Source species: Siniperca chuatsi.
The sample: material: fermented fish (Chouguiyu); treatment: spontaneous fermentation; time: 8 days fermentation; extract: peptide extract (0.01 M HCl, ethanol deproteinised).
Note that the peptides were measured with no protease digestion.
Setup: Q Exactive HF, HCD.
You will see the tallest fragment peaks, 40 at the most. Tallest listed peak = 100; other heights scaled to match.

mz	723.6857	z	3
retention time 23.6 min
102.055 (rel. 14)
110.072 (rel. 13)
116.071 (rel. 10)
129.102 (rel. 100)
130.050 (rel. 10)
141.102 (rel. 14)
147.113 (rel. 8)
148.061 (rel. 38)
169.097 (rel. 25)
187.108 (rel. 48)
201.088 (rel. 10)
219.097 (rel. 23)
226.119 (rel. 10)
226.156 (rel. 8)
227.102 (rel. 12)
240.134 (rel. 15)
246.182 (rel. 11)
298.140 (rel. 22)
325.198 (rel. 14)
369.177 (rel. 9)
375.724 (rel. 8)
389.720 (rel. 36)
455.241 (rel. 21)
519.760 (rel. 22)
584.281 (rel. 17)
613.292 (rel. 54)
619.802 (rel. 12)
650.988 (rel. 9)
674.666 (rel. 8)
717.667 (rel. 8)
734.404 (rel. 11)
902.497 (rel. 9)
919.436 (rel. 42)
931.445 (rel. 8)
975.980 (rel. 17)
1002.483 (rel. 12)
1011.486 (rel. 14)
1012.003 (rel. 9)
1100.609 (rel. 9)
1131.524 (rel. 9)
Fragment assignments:
b15^2 919.44
y1 148.06
b6^2 389.72
y2 219.10
b8^2 519.76
b7^2 455.24
b9^2 584.28
b16^2 975.98
b5^2 325.20
immonium E 102.06
b17^2 1011.49
immonium H 110.07
y9 1002.48
b10^2 619.80
y2-18 201.09
y1-18 130.05
y10 1131.52
y8 931.45
prec-18^3 717.67
Candidates, best first:
  RKVQHEMEEAQERADIAE | 0.99
Mods: none
Formula: C88H145N29O33S
Monoisotopic mass: 2168.0280 Da
Precursor mass error: +3.3 ppm
Bond coverage: 9 of 17
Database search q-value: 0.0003